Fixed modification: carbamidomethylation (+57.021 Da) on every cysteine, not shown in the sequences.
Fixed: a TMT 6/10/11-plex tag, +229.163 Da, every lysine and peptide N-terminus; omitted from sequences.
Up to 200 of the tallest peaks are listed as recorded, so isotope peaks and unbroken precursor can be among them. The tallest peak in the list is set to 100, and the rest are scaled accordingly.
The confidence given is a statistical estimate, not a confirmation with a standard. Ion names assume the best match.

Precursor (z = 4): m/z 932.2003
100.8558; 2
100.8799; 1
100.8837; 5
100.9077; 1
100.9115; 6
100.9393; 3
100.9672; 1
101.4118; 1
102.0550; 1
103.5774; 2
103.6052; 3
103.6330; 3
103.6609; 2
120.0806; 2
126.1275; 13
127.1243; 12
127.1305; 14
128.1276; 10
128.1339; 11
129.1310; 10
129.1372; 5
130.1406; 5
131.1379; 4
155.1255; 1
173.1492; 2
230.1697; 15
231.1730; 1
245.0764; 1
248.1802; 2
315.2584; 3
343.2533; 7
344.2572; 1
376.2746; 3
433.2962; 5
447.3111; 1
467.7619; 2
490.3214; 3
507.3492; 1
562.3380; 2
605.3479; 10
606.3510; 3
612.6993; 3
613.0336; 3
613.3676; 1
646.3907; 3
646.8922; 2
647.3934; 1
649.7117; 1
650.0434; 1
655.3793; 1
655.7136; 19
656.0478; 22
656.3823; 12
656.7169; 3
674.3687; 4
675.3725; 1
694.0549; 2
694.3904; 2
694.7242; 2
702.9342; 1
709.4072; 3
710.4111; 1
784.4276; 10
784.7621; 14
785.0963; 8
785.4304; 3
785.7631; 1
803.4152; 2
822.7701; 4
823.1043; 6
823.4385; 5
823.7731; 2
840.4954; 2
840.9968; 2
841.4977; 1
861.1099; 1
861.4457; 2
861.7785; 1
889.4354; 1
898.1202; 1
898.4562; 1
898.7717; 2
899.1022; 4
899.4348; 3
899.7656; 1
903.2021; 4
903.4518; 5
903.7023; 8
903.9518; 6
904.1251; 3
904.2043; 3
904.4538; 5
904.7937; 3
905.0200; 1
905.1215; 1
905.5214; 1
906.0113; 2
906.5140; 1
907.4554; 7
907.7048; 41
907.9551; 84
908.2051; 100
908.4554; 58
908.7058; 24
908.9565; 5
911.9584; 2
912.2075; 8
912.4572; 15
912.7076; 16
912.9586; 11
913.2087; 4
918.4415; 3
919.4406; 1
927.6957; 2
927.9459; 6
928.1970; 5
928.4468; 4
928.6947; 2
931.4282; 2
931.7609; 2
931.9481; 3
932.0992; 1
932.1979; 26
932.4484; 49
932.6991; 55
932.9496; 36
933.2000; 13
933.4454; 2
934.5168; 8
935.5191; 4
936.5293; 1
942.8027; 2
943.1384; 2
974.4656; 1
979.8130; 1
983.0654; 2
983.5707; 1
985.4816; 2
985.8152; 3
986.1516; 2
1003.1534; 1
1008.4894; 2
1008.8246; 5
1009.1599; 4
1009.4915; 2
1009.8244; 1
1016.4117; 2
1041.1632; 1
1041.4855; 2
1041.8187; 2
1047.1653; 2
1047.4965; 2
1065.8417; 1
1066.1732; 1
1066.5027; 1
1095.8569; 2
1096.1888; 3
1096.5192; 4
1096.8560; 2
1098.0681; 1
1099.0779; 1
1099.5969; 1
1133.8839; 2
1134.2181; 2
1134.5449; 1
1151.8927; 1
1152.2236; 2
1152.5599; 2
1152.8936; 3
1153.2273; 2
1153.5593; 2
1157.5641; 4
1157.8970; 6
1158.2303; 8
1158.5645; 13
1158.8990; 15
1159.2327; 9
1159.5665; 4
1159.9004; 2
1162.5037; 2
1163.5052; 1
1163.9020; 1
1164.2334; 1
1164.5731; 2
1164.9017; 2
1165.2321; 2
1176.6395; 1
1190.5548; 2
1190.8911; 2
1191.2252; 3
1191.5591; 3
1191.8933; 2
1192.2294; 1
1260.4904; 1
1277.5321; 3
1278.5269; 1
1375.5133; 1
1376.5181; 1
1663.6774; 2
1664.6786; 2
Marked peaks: immonium E = 102.06; immonium F = 120.08; tag reporter = 126.13; tag reporter = 127.12; tag reporter = 127.13; tag reporter = 128.13; tag reporter = 128.13; tag reporter = 129.13; tag reporter = 129.14; tag reporter = 130.14; tag reporter = 131.14; tag ion = 230.17; tag ion M+1 = 231.17; a1 = 315.26; b1 = 343.25; b1 M+1 = 344.26; y1 = 376.27; y2 = 433.30; y6(2+) = 467.76; b2 = 490.32; y3 = 562.34; b3 = 605.35; b3 M+1 = 606.35; y11(3+) = 612.70; y11(3+) M+1 = 613.03; y11(3+) M+2 = 613.37; y7(2+) = 646.39; y7(2+) M+1 = 646.89; y7(2+) M+2 = 647.39; y12(3+) = 655.71; y12(3+) M+1 = 656.05; y12(3+) M+2 = 656.38; y12(3+) M+3 = 656.72; b4-H3PO4 = 674.37; b4-H3PO4 M+1 = 675.37; y13(3+) = 694.05; y13(3+) M+1 = 694.39; y13(3+) M+2 = 694.72; y8(2+) = 702.93; y4 = 709.41; y4 M+1 = 710.41; y16(3+) = 784.43; y16(3+) M+1 = 784.76; y16(3+) M+2 = 785.10; y16(3+) M+3 = 785.43; b5-H3PO4 = 803.42; y17(3+) = 822.77; y17(3+) M+1 = 823.10; y17(3+) M+2 = 823.44; y17(3+) M+3 = 823.77; y10(2+) = 840.50; y10(2+) M+1 = 841.00; y10(2+) M+2 = 841.50; y18(3+) = 861.11; y18(3+) M+1 = 861.45; y18(3+) M+2 = 861.78; y19(3+) = 904.13; y19(3+) M+1 = 904.45; y19(3+) M+2 = 904.79; y19(3+) M+3 = 905.12; precursor-H3PO4(4+) = 907.70; precursor-H3PO4(4+) M+1 = 907.96; precursor-H3PO4(4+) M+2 = 908.21; precursor-H3PO4(4+) M+3 = 908.46; b6-H3PO4 = 918.44; b6-H3PO4 M+1 = 919.44; precursor-H2O(4+) = 927.70; precursor-NH3(4+) = 927.95; precursor-NH3(4+) M+1 = 928.20; precursor-NH3(4+) M+2 = 928.45; precursor-NH3(4+) M+3 = 928.69; precursor(4+) = 932.20; precursor(4+) M+1 = 932.45; precursor(4+) M+2 = 932.70; precursor(4+) M+3 = 932.95; y6 = 934.52; y6 M+1 = 935.52; y6 M+2 = 936.53; y12(2+) = 983.07; y12(2+) M+1 = 983.57; y21(3+) = 985.48; y21(3+) M+1 = 985.82; y21(3+) M+2 = 986.15; b6 = 1016.41; b8-H3PO4 = 1162.50; b8-H3PO4 M+1 = 1163.51; b8 = 1260.49; b9-H3PO4 = 1277.53; b9-H3PO4 M+1 = 1278.53; b9 = 1375.51; b9 M+1 = 1376.52; b13-H3PO4 = 1663.68; b13-H3PO4 M+1 = 1664.68
What it could be: {"LFDS(+79.97)EDEDDAAEDERFQIKPQFEGK": 0.99}
Intensity explained: 70%
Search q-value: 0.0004
From protein: Nucleolar protein 8 (nol8, A0A8M2BLC0)
Measured neutral mass: 3724.772 Da

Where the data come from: The sample is from Danio rerio. The study asks how loss of the fatty acid elongase elovl6 rewires lipid and glucose metabolism in zebrafish liver. Livers of wild-type and elovl6 knockout fish (three fish pooled per sample, three samples per genotype) were analysed by transcriptomics, TMT proteomics and TMT phosphoproteomics. These runs are high-pH fractions of one TMT-labelled, phosphopeptide-enriched pool holding both genotypes. Liver lysis in 8 M urea, trypsin digestion, TMT labelling and pooling, high-pH reverse-phase fractionation into 6 fractions, IMAC phosphopeptide enrichment; nanoLC (EASY-nLC 1000) Q Exactive Plus DDA, HCD. Sample details: material: liver; extract: IMAC phosphopeptide enrichment; tmt mix: wild type and elovl6 knockout livers. Digest: trypsin. Tandem mass spectra were obtained on Q Exactive Plus by means of HCD fragmentation.